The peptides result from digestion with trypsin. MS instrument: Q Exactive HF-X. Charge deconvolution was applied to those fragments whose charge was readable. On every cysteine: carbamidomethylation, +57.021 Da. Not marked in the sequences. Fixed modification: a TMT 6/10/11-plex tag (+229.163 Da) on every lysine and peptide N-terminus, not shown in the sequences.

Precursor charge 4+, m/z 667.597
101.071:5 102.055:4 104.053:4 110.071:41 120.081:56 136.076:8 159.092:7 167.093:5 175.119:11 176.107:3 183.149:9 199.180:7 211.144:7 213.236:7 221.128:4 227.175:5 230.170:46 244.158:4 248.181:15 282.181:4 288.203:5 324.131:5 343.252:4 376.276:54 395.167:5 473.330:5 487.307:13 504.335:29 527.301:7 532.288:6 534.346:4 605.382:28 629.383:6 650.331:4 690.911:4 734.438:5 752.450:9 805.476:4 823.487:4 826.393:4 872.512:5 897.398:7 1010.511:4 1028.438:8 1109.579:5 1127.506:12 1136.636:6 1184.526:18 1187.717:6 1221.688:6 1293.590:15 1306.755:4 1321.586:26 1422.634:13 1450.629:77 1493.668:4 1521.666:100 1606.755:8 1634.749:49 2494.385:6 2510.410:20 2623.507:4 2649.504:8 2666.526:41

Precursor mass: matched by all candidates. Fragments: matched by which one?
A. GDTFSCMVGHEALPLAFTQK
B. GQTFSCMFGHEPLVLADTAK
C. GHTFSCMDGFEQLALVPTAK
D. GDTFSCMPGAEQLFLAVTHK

Choice A, GDTFSCMVGHEALPLAFTQK.

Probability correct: 99%
Peak annotations: 376.276 y1, 504.335 y2, 605.382 y3, 752.450 y4, 823.487 y5, 650.331 b4, 897.398 b6, 1028.438 b7, 1127.506 b8, 1184.526 b9, 1321.586 b10, 1450.629 b11, 1521.666 b12, 1634.749 b13, 487.307 y2-NH3, 244.158 y2-NH3++, 734.438 y4-H2O, 805.476 y5-H2O, 1293.590 a10, 1422.634 a11, 1493.668 a12, 1606.755 a13, 183.149 internal LP-CO, 211.144 internal LP, 282.181 internal ALP, 324.131 internal GHE, 395.167 internal GHEA, 101.071 Imm-Q, 102.055 Imm-E, 104.053 Imm-M, 110.071 Imm-H, 120.081 Imm-F, 230.170 cleaved tag